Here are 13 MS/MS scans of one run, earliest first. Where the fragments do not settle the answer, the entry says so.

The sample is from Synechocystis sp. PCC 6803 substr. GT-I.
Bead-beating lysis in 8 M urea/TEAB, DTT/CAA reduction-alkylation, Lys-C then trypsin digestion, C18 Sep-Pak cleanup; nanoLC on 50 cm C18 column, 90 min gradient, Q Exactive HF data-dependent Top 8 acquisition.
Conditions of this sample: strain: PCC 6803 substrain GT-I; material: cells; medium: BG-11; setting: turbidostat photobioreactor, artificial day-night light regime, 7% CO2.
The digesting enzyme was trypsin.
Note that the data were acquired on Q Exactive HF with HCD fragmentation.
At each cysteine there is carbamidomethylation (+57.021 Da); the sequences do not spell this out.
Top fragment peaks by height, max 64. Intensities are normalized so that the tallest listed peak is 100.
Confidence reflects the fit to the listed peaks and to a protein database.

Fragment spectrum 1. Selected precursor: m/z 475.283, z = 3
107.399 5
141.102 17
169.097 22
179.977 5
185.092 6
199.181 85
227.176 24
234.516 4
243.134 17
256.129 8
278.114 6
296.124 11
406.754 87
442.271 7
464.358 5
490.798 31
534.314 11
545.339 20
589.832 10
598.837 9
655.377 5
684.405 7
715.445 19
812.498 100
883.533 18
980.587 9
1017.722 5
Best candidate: none found
Some peaks fit a peptide that may have been co-isolated: LLESPAPGIIERK, charge 3, m/z 474.95; its peaks: b2 227.18, y4 545.34, y6 715.45, y7 812.50, y8 883.53, y9 980.59

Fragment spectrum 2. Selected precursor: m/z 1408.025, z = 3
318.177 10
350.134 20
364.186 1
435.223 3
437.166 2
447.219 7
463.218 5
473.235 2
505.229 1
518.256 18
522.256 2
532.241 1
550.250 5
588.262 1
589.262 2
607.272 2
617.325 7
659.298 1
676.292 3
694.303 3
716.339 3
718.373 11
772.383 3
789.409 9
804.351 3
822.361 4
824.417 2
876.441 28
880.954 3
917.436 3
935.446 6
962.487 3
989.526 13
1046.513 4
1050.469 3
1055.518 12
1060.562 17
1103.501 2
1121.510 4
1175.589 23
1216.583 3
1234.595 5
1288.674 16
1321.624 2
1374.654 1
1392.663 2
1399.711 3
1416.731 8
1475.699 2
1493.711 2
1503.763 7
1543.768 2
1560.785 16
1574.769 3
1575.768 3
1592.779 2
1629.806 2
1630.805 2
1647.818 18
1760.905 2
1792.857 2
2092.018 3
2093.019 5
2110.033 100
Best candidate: no reliable match

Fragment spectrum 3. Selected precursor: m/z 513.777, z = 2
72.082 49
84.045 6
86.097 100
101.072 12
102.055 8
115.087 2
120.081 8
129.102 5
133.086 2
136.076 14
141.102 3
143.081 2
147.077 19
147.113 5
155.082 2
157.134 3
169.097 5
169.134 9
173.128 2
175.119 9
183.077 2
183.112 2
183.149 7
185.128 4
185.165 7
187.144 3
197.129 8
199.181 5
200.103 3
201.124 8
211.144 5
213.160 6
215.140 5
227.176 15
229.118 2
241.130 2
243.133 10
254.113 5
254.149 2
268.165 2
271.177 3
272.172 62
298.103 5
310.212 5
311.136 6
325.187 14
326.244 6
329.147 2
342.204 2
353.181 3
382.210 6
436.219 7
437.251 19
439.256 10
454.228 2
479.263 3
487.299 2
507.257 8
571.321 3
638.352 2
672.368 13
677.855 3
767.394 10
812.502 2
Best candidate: EAQPVLEIAG (low)
Marked peaks:
72.08: imm. V
84.05: imm. E-18
86.10: imm. L/I
101.07: imm. Q
102.06: a1
147.08: y2
183.08: b2-18
310.21: internal PVL
311.14: b3-18
325.19: internal QPV
329.15: b3
342.20: internal VLE
439.26: internal PVLE
507.26: b5-18
638.35: b6
767.39: b7

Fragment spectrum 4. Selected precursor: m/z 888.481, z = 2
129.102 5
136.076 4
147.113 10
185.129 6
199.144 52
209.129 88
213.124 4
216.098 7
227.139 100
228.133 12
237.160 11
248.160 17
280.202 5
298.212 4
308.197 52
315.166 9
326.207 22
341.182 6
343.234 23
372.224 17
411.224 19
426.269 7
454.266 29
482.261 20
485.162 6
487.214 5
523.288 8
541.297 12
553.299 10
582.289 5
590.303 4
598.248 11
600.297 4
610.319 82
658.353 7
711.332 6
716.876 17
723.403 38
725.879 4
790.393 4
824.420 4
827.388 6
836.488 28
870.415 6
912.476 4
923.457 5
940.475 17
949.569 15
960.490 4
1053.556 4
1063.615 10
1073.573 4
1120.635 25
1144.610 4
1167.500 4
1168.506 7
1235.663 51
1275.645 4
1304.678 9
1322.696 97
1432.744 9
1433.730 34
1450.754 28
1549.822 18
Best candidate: unknown

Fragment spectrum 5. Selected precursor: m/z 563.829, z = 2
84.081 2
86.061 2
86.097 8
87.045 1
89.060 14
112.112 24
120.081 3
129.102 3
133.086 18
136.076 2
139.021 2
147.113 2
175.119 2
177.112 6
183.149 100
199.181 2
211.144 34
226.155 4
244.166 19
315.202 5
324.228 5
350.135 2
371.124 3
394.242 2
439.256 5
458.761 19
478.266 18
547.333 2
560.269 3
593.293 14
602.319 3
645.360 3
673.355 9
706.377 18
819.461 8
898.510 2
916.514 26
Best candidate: IPPAKPGGHPR (very low)
Marked peaks:
84.08: imm. K-17
86.10: imm. L/I
175.12: y1
183.15: a2
211.14: b2
226.16: internal KP
458.76: y9^2+
819.46: y8
916.51: y9

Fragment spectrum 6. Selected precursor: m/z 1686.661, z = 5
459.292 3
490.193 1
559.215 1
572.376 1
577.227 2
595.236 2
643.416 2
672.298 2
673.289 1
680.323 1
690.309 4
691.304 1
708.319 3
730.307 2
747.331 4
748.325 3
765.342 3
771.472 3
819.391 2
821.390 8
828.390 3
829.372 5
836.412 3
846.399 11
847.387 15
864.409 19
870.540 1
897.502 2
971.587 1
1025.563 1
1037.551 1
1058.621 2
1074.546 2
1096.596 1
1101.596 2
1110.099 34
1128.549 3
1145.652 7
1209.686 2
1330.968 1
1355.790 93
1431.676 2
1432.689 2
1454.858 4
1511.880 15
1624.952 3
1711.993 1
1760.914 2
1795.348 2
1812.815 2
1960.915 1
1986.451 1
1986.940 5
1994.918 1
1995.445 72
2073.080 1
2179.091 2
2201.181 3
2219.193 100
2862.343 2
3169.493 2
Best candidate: not identified

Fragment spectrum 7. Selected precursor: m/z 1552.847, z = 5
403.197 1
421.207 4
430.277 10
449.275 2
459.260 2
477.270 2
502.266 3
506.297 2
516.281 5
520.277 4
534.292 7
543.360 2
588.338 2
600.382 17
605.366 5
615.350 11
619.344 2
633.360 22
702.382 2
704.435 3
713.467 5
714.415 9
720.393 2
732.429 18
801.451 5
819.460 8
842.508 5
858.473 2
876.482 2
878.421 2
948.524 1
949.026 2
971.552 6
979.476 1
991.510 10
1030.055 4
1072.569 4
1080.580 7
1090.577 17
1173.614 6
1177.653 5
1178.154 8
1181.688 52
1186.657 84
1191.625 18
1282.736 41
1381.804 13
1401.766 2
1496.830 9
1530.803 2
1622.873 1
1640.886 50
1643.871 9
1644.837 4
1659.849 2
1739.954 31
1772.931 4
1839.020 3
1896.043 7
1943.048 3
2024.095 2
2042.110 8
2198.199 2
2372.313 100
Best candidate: unidentified

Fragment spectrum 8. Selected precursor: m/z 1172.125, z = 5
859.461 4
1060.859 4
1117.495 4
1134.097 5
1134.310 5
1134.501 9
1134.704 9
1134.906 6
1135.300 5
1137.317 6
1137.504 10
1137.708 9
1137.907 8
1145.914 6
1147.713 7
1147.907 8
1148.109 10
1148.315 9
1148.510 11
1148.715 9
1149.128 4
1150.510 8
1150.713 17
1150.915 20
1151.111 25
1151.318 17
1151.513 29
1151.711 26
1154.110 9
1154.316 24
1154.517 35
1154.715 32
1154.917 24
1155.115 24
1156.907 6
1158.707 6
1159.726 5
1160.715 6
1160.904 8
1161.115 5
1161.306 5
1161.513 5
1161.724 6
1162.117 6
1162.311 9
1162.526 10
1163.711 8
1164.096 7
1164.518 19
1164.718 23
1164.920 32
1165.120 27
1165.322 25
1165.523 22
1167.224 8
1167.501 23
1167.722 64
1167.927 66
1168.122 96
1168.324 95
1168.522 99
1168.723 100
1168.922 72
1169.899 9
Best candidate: none found

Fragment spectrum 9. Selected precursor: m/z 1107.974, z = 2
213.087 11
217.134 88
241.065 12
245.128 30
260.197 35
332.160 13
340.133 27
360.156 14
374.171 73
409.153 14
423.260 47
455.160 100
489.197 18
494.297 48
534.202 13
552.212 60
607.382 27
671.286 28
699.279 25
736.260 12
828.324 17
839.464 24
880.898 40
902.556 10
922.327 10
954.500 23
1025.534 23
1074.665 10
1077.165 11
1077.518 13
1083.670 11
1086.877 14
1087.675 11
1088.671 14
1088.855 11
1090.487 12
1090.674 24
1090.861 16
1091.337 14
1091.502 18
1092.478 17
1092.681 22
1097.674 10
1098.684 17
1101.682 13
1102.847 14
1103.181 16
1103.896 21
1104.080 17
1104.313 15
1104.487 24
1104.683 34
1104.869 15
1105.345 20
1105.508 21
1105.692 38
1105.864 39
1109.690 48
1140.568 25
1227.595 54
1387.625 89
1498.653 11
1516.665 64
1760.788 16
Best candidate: unidentified

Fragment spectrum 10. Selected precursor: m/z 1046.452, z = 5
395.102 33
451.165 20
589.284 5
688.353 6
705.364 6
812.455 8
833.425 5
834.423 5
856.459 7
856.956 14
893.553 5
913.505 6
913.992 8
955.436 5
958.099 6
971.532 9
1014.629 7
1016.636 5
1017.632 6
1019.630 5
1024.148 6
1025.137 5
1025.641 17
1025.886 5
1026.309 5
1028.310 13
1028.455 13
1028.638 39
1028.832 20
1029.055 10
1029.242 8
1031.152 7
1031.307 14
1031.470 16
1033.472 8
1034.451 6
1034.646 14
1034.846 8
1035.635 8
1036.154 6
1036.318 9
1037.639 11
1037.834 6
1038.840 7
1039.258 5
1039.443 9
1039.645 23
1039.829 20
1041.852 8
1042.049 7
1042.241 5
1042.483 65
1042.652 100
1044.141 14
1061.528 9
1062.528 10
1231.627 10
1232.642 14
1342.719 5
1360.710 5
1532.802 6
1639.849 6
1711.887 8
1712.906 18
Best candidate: no confident match

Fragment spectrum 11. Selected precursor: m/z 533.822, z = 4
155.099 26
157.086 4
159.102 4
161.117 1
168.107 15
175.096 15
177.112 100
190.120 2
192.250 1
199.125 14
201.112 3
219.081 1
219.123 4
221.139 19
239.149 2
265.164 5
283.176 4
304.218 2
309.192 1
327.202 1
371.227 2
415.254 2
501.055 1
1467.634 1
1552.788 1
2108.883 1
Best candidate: unassigned

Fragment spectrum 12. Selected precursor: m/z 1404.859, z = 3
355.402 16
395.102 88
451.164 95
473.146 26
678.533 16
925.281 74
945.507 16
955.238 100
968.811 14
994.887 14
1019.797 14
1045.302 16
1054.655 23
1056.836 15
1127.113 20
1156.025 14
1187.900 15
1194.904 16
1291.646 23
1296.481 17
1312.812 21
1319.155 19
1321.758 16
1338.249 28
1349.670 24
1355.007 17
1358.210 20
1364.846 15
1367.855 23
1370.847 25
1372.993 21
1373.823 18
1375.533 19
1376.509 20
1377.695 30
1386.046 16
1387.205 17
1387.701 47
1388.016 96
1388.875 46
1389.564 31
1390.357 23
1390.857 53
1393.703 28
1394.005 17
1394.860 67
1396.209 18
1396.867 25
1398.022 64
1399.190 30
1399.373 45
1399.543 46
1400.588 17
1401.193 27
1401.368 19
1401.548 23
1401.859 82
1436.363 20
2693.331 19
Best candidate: unassigned

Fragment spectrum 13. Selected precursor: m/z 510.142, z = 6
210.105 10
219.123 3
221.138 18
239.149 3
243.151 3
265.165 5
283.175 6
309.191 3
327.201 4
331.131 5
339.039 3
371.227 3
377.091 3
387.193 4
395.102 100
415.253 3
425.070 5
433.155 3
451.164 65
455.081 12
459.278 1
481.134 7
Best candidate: none found